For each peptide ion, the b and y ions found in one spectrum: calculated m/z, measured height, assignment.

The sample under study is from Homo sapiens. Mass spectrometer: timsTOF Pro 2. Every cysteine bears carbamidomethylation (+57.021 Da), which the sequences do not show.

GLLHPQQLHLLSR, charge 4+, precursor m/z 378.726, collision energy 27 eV
- '262.151' '57' <y(2)>
- '375.235' '50' <y(3)>
- '421.256' '46' <b(4)>
- '488.319' '46' <y(4)>
- '497.793' '43' <y(8)^2+>
- '512.788' '55' <b(9)^2+>
- '546.320' '43' <y(9)^2+>
- '625.378' '100' <y(5)>
- '738.462' '93' <y(6)>
- '866.521' '43' <y(7)>
- '994.579' '10' <y(8)>

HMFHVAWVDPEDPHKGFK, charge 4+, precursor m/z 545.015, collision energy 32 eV
- '269.107' '48' <b(2)>
- '362.173' '50' <b(6)^2+>
- '416.175' '50' <b(3)>
- '479.298' '36' <y(4)>
- '504.747' '68' <b(8)^2+>
- '527.769' '32' <y(9)^2+>
- '553.234' '100' <b(4)>
- '562.261' '85' <b(9)^2+>
- '585.283' '31' <y(10)^2+>
- '616.357' '75' <y(5)>
- '634.817' '41' <y(11)^2+>
- '652.302' '34' <b(5)>
- '713.409' '54' <y(6)>
- '723.340' '88' <b(6)>
- '763.375' '35' <y(13)^2+>
- '909.419' '15' <b(7)>
- '957.479' '24' <y(8)>
- '1169.559' '47' <y(10)>

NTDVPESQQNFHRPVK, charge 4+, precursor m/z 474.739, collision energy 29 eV
- '331.125' '41' <b(3)>
- '392.235' '66' <y(6)^2+>
- '430.193' '73' <b(4)>
- '499.335' '57' <y(4)>
- '513.286' '96' <y(8)^2+>
- '527.246' '40' <b(5)>
- '577.315' '100' <y(9)^2+>
- '620.831' '56' <y(10)^2+>
- '636.394' '73' <y(5)>
- '656.289' '41' <b(6)>
- '685.352' '64' <y(11)^2+>
- '733.879' '47' <y(12)^2+>
- '783.462' '36' <y(6)>
- '897.505' '48' <y(7)>
- '1025.564' '60' <y(8)>
- '1240.655' '29' <y(10)>

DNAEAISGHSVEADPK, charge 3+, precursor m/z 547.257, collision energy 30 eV
- '244.166' '26' <y(2)>
- '430.157' '70' <b(4)>
- '513.746' '100' <y(10)^2+>
- '541.249' '11' <b(11)^2+>
- '559.272' '35' <y(5)>
- '570.288' '48' <y(11)^2+>
- '605.807' '76' <y(12)^2+>
- '658.341' '31' <y(6)>
- '670.328' '90' <y(13)^2+>
- '705.847' '62' <y(14)^2+>
- '745.373' '46' <y(7)>
- '882.432' '37' <y(8)>
- '939.453' '69' <y(9)>
- '1026.485' '21' <y(10)>
- '1139.569' '43' <y(11)>

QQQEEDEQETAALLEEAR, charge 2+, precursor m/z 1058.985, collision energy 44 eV
- '246.156' '55' <y(2)>
- '375.199' '56' <y(3)>
- '504.241' '82' <y(4)>
- '617.325' '43' <y(5)>
- '643.268' '47' <b(5)>
- '730.409' '42' <y(6)>
- '758.295' '12' <b(6)>
- '801.446' '100' <y(7)>
- '872.484' '40' <y(8)>
- '973.531' '50' <y(9)>
- '1015.396' '40' <b(8)>
- '1102.574' '43' <y(10)>
- '1230.632' '51' <y(11)>
- '1359.675' '52' <y(12)>

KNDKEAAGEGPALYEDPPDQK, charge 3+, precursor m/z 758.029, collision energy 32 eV
- '275.171' '46' <y(2)>
- '390.198' '50' <y(3)>
- '487.251' '41' <y(4)>
- '496.222' '48' <y(8)^2+>
- '500.738' '59' <b(10)^2+>
- '549.265' '47' <b(11)^2+>
- '584.304' '100' <y(5)>
- '584.783' '48' <b(12)^2+>
- '636.809' '73' <y(11)^2+>
- '641.325' '82' <b(13)^2+>
- '665.320' '39' <y(12)^2+>
- '699.331' '62' <y(6)>
- '722.857' '84' <b(14)^2+>
- '757.384' '32' <b(7)>
- '758.352' '8' <y(14)^2+>
- '787.378' '22' <b(15)^2+>
- '814.405' '34' <b(8)>
- '828.373' '47' <y(7)>
- '829.389' '31' <y(16)^2+>
- '844.892' '47' <b(16)^2+>
- '893.418' '41' <b(17)^2+>
- '943.448' '18' <b(9)>
- '991.437' '26' <y(8)>
- '1000.469' '21' <b(10)>
- '1072.493' '30' <y(20)^2+>
- '1104.521' '18' <y(9)>
- '1281.643' '12' <b(13)>
- '1329.632' '33' <y(12)>

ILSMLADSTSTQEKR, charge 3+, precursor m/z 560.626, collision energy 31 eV
- '227.175' '28' <b(2)>
- '303.214' '57' <y(2)>
- '314.207' '59' <b(3)>
- '425.225' '74' <y(7)^2+>
- '445.248' '59' <b(4)>
- '468.741' '52' <y(8)^2+>
- '526.254' '61' <y(9)^2+>
- '560.315' '53' <y(4)>
- '561.773' '59' <y(10)^2+>
- '618.315' '54' <y(11)^2+>
- '683.835' '55' <y(12)^2+>
- '727.351' '51' <y(13)^2+>
- '748.395' '35' <y(6)>
- '783.893' '49' <y(14)^2+>
- '849.442' '32' <y(7)>
- '936.474' '100' <y(8)>
- '1051.501' '27' <y(9)>
- '1122.539' '46' <y(10)>
- '1235.623' '27' <y(11)>

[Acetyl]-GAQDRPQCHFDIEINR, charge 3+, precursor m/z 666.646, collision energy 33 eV
- '522.267' '81' <y(8)^2+>
- '546.736' '100' <b(9)^2+>
- '570.263' '88' <b(5)>
- '620.270' '61' <b(10)^2+>
- '644.373' '56' <y(5)>
- '666.312' '73' <y(10)^2+>
- '667.316' '58' <b(6)>
- '677.783' '85' <b(11)^2+>
- '759.400' '40' <y(6)>
- '906.468' '52' <y(7)>
- '914.431' '54' <y(14)^2+>
- '955.405' '52' <b(8)>

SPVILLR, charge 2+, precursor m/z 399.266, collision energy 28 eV
- '284.160' '18' <b(3)>
- '288.203' '23' <y(2)>
- '401.287' '54' <y(3)>
- '510.329' '32' <b(5)>
- '514.371' '100' <y(4)>
- '613.440' '81' <y(5)>
- '623.413' '20' <b(6)>
- '710.492' '18' <y(6)>

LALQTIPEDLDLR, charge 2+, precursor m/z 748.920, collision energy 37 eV
- '298.213' '63' <b(3)>
- '426.271' '72' <b(4)>
- '527.319' '65' <b(5)>
- '640.403' '100' <b(6)>
- '857.436' '85' <y(7)>
- '970.520' '63' <y(8)>
- '1071.568' '46' <y(9)>
- '1199.627' '85' <y(10)>